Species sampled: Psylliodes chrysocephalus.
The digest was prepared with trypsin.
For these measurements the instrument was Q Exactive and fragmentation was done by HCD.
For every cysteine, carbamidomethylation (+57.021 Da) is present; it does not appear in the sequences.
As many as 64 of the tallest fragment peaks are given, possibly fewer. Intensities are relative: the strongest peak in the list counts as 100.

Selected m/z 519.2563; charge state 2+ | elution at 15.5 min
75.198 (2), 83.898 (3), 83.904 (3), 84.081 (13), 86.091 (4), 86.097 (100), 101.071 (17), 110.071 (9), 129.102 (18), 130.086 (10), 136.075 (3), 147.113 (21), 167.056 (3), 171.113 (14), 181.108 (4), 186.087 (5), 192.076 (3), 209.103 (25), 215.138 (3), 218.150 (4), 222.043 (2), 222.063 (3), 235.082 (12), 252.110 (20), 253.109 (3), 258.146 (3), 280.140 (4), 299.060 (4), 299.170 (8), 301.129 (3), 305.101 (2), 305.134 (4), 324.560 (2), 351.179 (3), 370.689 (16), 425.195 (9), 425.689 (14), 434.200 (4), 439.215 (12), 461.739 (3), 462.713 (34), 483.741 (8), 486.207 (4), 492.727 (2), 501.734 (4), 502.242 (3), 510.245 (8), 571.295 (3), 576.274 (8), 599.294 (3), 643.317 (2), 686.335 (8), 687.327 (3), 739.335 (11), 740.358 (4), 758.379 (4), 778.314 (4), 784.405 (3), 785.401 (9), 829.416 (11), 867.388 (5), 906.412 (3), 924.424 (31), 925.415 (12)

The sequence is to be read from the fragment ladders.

Neutral mass 1036.498 Da (precursor m/z 519.2563, 2+).

Take water plus a proton (19.018) as the start and read the y series from the C-terminus:
y1 147.113: +128.095 = K
y3 439.215: +292.102 = a gap, perhaps E + Y
y4 576.274: +137.059 = H
y5 739.335: +163.061 = Y
y6 867.388: +128.053 = Q
y7 924.424: +57.036 = G
Spacing between the final y ion and MH+: 113.08 = L/I

b series, N-terminal residue first, counted from a proton (1.007):
b2 171.113: +170.106 = a gap, perhaps A + V, or G + L/I
b3 299.170: +128.057 = Q
b5 599.294: +300.124 = a gap, perhaps H + Y, or N + W
How far from the last b ion to MH+ minus water? 420.20 = a gap of unknown composition

Partial sequence: LGQYH<292.102>K. I and L are not distinguished.

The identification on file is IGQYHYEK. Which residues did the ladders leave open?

Gap 292.102 -> YE (292.106)
Calculated mass 1036.498 Da; observed 1036.498 Da.

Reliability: 0.99
Fragment ions: {"y1": 147.113, "y3": 439.215, "y4": 576.274, "y5": 739.335, "y6": 867.388, "y6++": 434.200, "y7": 924.424, "y7++": 462.713, "b2": 171.113, "b3": 299.170, "b5": 599.294, "y1-H2O": 129.102, "y1-NH3": 130.086, "y2-H2O": 258.146, "y6-H2O++": 425.195, "y6-NH3++": 425.689, "y7-H2O": 906.412, "a5": 571.295, "p-H2O++": 510.245, "GQ internal": 186.087, "YH internal": 301.129, "GQYH internal": 486.207, "imm(K-NH3)": 84.081, "imm(L/I)": 86.097, "imm(Q)": 101.071, "imm(H)": 110.071, "imm(Y)": 136.075}